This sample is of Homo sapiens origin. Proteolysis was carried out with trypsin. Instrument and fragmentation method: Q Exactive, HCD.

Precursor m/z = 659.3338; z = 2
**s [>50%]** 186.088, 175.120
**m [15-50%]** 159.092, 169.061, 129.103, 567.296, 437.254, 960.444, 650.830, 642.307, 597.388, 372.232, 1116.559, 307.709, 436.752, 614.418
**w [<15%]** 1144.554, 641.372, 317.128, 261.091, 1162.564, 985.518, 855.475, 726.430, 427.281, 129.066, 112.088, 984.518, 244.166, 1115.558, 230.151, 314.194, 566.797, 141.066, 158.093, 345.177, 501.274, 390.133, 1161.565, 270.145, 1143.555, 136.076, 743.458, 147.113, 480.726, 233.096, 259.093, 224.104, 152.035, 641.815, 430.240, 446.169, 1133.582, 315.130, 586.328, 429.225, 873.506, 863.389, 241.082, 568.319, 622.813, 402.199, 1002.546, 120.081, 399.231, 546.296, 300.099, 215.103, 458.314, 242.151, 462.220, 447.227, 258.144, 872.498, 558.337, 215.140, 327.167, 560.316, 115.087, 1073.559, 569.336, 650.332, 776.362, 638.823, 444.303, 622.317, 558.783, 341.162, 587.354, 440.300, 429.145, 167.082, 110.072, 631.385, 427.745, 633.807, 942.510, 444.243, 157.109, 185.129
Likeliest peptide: GQMEEEGILRR - 99%
Molecular formula: C53H92N18O19S; Theoretical neutral mass: 1316.6507 Da; Mass error: +1.8 ppm; Intensity explained: 54%; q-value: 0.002; From protein: Phosphoenolpyruvate carboxykinase, cytosolic [GTP] (PCK1, P35558); Residues: 58-68; Species: Homo sapiens; Neutral mass: 1316.653 Da; Termini: one end was not made by the enzyme
Fragment matches: b2 at 186.09 | y1 at 175.12 | b2-17 at 169.06 | p-17^2 at 650.83 | y5-17 at 597.39 | y6^2 at 372.23 | y5^2 at 307.71 | y7^2 at 436.75 | y5 at 614.42 | b3 at 317.13 | internal ME at 261.09 | y8-17+i at 985.52 | y7-17 at 855.48 | y6-17 at 726.43 | y3-17 at 427.28 | Imm-R-17 at 112.09 | y8-17 at 984.52 | y9-17 at 1115.56 | y2-17 at 314.19 | y9^2 at 566.80 | a2 at 158.09 | y8^2 at 501.27 | internal MEE at 390.13 | b10 at 1143.56 | y6 at 743.46 | internal ME-28 at 233.10 | internal EE at 259.09 | b4 at 446.17 | internal EE-18 at 241.08 | y10-17^2+i at 622.81 | b3-17 at 300.10 | y7 at 872.50 | p-18^2 at 650.33 | y3 at 444.30 | y10-17^2 at 622.32 | internal GILR at 440.30 | b4-17 at 429.15 | y7-18^2 at 427.75 | y1-18 at 157.11